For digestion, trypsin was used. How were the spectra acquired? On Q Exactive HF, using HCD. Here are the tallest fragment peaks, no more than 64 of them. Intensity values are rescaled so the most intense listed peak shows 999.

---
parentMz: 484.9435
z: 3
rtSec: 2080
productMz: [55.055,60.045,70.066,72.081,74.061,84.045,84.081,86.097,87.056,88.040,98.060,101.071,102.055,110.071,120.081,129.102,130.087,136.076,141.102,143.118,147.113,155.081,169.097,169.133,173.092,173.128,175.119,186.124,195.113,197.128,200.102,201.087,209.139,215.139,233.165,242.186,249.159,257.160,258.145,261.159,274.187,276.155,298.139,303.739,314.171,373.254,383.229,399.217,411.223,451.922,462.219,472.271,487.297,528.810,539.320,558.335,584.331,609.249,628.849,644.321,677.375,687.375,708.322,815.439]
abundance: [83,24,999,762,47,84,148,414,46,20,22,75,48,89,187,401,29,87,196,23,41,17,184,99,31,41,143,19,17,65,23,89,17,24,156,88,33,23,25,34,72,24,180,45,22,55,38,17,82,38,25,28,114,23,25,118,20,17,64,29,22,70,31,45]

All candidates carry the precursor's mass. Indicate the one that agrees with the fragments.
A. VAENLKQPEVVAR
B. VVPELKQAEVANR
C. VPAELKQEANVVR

Option C.

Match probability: 99%
Labelled peaks: 175.119 -> y1+, 274.187 -> y2+, 373.254 -> y3+, 487.297 -> y4+, 558.335 -> y5+, 687.375 -> y6+, 815.439 -> y7+, 472.271 -> y8++, 528.810 -> y9++, 628.849 -> y11++, 677.375 -> y12++, 451.922 -> y12+++, 197.128 -> b2+, 257.160 -> y2-NH3+, 399.217 -> y7-H2O++, 584.331 -> y10-H2O++, 169.133 -> a2+, 141.102 -> internal-PA-CO, 169.097 -> internal-PA, 173.092 -> internal-AE-CO, 201.087 -> internal-AE, 242.186 -> internal-LK, 298.139 -> internal-PAE, 314.171 -> internal-AEL, 411.223 -> internal-PAEL, 539.320 -> internal-PAELK, 70.066 -> imm P, 72.081 -> imm V, 84.045 -> imm E-H2O, 84.081 -> imm K-NH3, 86.097 -> imm L/I, 87.056 -> imm N, 101.071 -> imm Q, 102.055 -> imm E